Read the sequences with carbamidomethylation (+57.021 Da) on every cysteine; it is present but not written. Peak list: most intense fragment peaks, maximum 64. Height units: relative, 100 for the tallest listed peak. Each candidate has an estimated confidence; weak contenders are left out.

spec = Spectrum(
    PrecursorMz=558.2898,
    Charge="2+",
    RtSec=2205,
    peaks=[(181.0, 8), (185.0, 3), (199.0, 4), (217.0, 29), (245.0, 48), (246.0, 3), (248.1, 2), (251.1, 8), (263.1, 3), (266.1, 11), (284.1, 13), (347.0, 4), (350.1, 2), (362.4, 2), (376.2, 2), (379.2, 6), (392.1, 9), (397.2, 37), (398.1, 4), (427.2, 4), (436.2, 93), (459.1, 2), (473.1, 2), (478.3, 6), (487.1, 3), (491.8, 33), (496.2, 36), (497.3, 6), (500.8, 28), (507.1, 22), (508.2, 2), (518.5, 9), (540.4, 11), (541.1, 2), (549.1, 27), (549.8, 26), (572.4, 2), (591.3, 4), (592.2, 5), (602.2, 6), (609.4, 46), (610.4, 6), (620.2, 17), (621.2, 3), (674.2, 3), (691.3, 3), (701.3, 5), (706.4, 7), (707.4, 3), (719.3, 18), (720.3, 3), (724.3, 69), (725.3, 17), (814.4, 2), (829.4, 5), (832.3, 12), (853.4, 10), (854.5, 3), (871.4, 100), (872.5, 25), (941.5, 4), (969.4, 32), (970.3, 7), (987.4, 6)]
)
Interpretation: DEFDLVLHK
Probability: 99%
Termini: one end was not made by the enzyme
Fragment matches:
mz,ion
871.4,y7+
436.2,y7++
724.3,y6+
245.0,b2+
609.4,y5+
397.2,y3+
496.2,y4+
969.4,b8+
217.0,a2+
500.8,y8++
549.1,precursor-H2O++
872.5,y7+ iso1
507.1,b4+
719.3,b6+
620.2,b5+
725.3,y6+ iso1
284.1,y2+
832.3,b7+
266.1,y2-H2O+
853.4,y7-H2O+
392.1,b3+
970.3,b8+ iso1
706.4,y6-H2O+
379.2,y3-H2O+
497.3,y4+ iso1
610.4,y5+ iso1
602.2,b5-H2O+
701.3,b6-H2O+
398.1,y3+ iso1
941.5,a8+
621.2,b5+ iso1
691.3,a6+
720.3,b6+ iso1
814.4,b7-H2O+
508.2,b4+ iso1

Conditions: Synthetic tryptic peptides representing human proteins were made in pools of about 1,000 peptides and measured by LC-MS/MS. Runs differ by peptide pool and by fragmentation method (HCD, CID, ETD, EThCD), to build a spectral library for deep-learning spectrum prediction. Sample details: run type: standard; material: synthetic tryptic peptide pool. How were the spectra acquired? On Orbitrap Fusion ETD, using CID. The fragment scans are low resolution (about ±0.5 m/z). Origin: chemical peptide synthesis.